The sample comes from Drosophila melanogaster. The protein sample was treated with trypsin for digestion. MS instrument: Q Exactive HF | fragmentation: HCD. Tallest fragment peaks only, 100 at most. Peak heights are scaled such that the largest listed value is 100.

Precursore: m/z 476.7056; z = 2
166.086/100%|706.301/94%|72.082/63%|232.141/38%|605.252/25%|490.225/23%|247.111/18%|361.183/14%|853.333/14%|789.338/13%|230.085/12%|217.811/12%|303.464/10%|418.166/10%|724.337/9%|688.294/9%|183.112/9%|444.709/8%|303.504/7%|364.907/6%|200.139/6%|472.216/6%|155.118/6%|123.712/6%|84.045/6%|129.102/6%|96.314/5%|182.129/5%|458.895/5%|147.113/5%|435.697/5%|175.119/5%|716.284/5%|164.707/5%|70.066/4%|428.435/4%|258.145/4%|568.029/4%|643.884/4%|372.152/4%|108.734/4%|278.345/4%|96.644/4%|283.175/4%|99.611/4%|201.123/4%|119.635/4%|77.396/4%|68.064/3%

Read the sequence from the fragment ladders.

In neutral form, the 2+ precursor at m/z 476.7056 has a mass of 951.397 Da.

y series, read from the C-terminus, beginning at water plus a proton (19.018):
y1 175.119: +156.101 = R
y2 232.141: +57.022 = G
y3 361.183: +129.042 = E
y4 490.225: +129.042 = E
y5 605.252: +115.027 = D
y6 706.301: +101.049 = T
y7 853.333: +147.032 = M(+15.99)
Step from the last y ion to MH+: 99.07 = V

For the matched peptide, VM[Oxidation]TDEEGR, the calculated mass is 951.397 Da.

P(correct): 99%
Marked peaks: 175.119 = y1 +R, 232.141 = y2 +G, 361.183 = y3 +E, 490.225 = y4 +E, 605.252 = y5 +D, 706.301 = y6 +T, 853.333 = y7 +M[Oxidation], 247.111 = b2 +VM[Oxidation], 472.216 = y4-H2O, 688.294 = y6-H2O, 789.338 = y7-CH4SO, 418.166 = y7-H2O 2+, 183.112 = b2-CH4SO, 444.709 = precursor-CH4SO 2+, 72.082 = immonium V, 84.045 = immonium E-H2O